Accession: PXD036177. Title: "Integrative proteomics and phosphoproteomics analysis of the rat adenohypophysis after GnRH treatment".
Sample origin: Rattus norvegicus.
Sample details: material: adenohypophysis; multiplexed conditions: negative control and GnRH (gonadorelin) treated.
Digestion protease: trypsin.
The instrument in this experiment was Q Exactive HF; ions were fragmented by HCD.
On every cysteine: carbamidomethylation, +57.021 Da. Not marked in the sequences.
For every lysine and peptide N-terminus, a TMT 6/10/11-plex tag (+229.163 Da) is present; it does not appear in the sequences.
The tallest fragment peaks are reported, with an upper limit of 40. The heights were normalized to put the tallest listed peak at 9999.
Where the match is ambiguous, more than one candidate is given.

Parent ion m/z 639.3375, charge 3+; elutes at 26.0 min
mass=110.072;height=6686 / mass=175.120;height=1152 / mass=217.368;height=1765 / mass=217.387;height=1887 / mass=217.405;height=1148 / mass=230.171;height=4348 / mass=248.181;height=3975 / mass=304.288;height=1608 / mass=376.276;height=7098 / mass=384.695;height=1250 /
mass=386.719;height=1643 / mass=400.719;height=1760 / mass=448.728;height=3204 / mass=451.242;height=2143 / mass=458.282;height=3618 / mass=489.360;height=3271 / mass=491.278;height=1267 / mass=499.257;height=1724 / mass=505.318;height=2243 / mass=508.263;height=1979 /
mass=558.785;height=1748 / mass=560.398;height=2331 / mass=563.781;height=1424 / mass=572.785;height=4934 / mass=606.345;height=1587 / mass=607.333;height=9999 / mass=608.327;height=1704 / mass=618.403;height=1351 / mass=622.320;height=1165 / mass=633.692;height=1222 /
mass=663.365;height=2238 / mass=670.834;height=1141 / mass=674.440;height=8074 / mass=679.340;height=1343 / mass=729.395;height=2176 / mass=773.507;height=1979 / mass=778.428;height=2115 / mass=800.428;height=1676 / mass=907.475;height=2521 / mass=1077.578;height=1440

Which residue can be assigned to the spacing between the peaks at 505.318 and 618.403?
A difference of 113.085 is observed; it matches leucine or isoleucine (L/I), residue mass 113.084.

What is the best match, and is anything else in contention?
1. GENHTAGIECLEK (0.99)

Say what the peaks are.
376.28 [y(1)] | 110.07 [imm(H)] | 230.17 [cleaved tag] | 448.73 [b(7)(2+)] | 907.48 [y(5)] | 505.32 [y(2)] | 778.43 [y(4)] | 1077.58 [y(7)] | 618.40 [y(3)] | 384.70 [b(5)(2+)]
Likely co-fragmented peptide: TFQGHTNEVNAIK (3+), giving 489.36 [y(2)] | 560.40 [y(3)] | 606.35 [b(3)] | 663.37 [b(4)] | 674.44 [y(4)] | 773.51 [y(5)] | 800.43 [b(5)]